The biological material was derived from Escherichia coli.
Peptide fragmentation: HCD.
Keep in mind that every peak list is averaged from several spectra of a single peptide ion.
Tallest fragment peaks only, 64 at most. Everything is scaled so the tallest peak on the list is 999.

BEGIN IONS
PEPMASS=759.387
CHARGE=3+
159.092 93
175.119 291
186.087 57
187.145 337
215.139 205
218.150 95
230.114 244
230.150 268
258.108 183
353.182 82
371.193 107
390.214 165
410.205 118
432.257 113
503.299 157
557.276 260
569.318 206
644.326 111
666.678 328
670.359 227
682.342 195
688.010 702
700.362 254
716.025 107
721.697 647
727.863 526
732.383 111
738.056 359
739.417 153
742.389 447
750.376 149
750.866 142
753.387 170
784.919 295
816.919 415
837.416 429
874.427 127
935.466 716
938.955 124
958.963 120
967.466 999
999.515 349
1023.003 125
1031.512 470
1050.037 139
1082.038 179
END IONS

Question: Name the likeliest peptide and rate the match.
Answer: ITKGEDLREQGYM[Oxidation]GLHTVGR
Certainty: 0.99

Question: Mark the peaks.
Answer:
* 175.12 = y_1
* 187.15 = a_2
* 215.14 = b_2
* 432.26 = y_4
* 569.32 = y_5
* 644.33 = b_6
* 688.01 = y_18+++
* 721.70 = y_19+++
* 738.06 = parent-CH4SO+++
* 739.42 = y_7
* 753.39 = parent-H2O+++
* 784.92 = y_14-CH4SO++
* 816.92 = y_14++
* 874.43 = y_15++
* 935.47 = y_17-CH4SO++
* 938.96 = y_16++
* 967.47 = y_17++
* 999.52 = y_18-CH4SO++
* 1023.00 = b_18++
* 1031.51 = y_18++
* 1050.04 = y_19-CH4SO++
* 1082.04 = y_19++